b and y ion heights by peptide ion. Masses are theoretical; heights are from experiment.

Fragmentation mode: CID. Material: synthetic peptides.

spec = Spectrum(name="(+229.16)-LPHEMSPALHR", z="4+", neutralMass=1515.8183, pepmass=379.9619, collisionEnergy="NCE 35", mz=[156.59, 175.12, 213.13, 248.65, 289.19, 297.18, 312.18, 314.16, 340.70, 343.25, 353.71, 359.85, 392.20, 406.22, 419.23, 425.26, 440.31, 448.24, 462.74, 470.74, 496.30, 511.27, 539.27, 546.79, 577.37, 593.35, 603.33, 680.38], intensity=[8, 10, 8, 11, 21, 13, 46, 2, 11, 8, 17, 6, 3, 8, 12, 40, 14, 17, 100, 11, 12, 5, 2, 76, 3, 6, 5, 3], ion=["y2^2", "y1", "y3^2", "y4^2", "b3^2", "y5^2", "y2", "y8^3", "y6^2", "b1", "b4^2", "y9^3", "y10^3", "y7^2", "b5^2", "y3", "b2", "b10^3", "b6^2", "y8^2", "y4", "b7^2", "y9^2", "b8^2", "b3", "y5", "b9^2", "y6"])

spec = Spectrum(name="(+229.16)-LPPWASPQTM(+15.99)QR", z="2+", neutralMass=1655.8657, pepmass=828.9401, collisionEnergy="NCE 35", mz=[343.25, 609.29, 657.82, 723.44, 776.37, 794.48, 863.40, 881.51, 934.44, 1217.57, 1314.63], intensity=[25, 4, 100, 2, 4, 4, 4, 4, 2, 4, 45], ion=["b1", "y10^2", "y11^2", "b4", "y6", "b5", "y7", "b6", "y8", "y10", "y11"])

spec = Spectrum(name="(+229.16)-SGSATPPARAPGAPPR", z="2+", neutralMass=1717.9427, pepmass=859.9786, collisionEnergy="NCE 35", mz=[272.17, 317.20, 369.22, 374.22, 440.26, 446.76, 461.26, 497.28, 527.80, 532.29, 543.81, 563.31, 594.34, 611.84, 629.85, 633.34, 640.35, 665.37, 673.37, 675.87, 701.88, 724.40, 730.39, 772.92, 821.47, 827.45, 892.51, 898.48, 989.56, 1054.58, 1086.62, 1125.62, 1187.66, 1258.70, 1279.70, 1350.73, 1447.79, 1544.84], intensity=[2, 7, 31, 6, 6, 2, 27, 7, 6, 53, 29, 4, 54, 2, 9, 100, 8, 41, 8, 34, 24, 35, 4, 26, 17, 41, 1, 9, 3, 23, 47, 26, 7, 2, 9, 66, 1, 17], ion=["y2", "b1", "y3", "b2", "y4", "y9^2", "b3", "y5", "b9^2", "b4", "y11^2", "b10^2", "y6", "b11^2", "y13^2", "b5", "b12^2", "y7", "y14^2", "b13^2", "y15^2", "b14^2", "b6", "b15^2", "y8", "b7", "y9", "b8", "y10", "b9", "y11", "b10", "y12", "y13", "b12", "b13", "b14", "b15"])

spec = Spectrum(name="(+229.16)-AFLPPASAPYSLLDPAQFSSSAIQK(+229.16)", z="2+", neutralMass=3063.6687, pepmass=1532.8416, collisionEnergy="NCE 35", mz=[448.28, 504.33, 561.36, 617.42, 775.49, 826.50, 913.53, 949.55, 984.57, 1041.06, 1096.62, 1204.14, 1224.68, 1252.67, 1309.21, 1331.72, 1392.77, 1444.80, 1507.80, 1557.89, 1620.88, 1672.91, 1769.97, 1821.00, 1841.00, 1969.06], intensity=[4, 1, 22, 7, 1, 1, 3, 4, 7, 5, 9, 1, 2, 34, 7, 3, 100, 2, 7, 1, 4, 56, 1, 1, 2, 2], ion=["b2", "y2", "b3", "y3", "y5", "b6", "b7", "y7", "b8", "y17^2", "y8", "y21^2", "y9", "y22^2", "y23^2", "b11", "y11", "b12", "y12", "b13", "y13", "b14", "b15", "y15", "b16", "b17"])

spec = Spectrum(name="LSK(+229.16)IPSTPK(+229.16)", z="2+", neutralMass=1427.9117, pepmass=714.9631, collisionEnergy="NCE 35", mz=[376.28, 473.33, 527.33, 558.38, 574.38, 614.91, 658.42, 661.41, 671.47, 758.46, 768.52, 855.55, 871.55, 956.60, 1053.65], intensity=[11, 55, 2, 33, 8, 12, 16, 8, 93, 100, 2, 5, 13, 22, 1], ion=["y1", "y2", "b8^2", "b3", "y3", "y7^2", "y8^2", "y4", "b4", "y5", "b5", "b6", "y6", "b7", "b8"])

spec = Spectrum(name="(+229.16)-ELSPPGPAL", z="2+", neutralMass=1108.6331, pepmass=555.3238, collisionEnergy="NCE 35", mz=[300.19, 357.21, 359.21, 454.27, 472.30, 551.32, 559.33, 638.35, 656.38, 753.43, 810.46, 978.55], intensity=[51, 8, 20, 100, 57, 26, 51, 18, 6, 10, 76, 4], ion=["y3", "y4", "b1", "y5", "b2", "y6", "b3", "y7", "b4", "b5", "b6", "b8"])

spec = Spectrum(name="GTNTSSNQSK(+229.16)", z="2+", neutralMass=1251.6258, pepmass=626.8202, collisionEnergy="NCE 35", mz=[374.17, 376.28, 461.20, 463.31, 490.76, 548.23, 591.37, 598.31, 662.27, 705.41, 790.33, 792.44, 877.36, 879.47, 980.52], intensity=[18, 44, 16, 100, 19, 37, 64, 2, 7, 30, 17, 87, 12, 64, 18], ion=["b4", "y1", "b5", "y2", "y7^2", "b6", "y3", "y9^2", "b7", "y4", "b8", "y5", "b9", "y6", "y7"])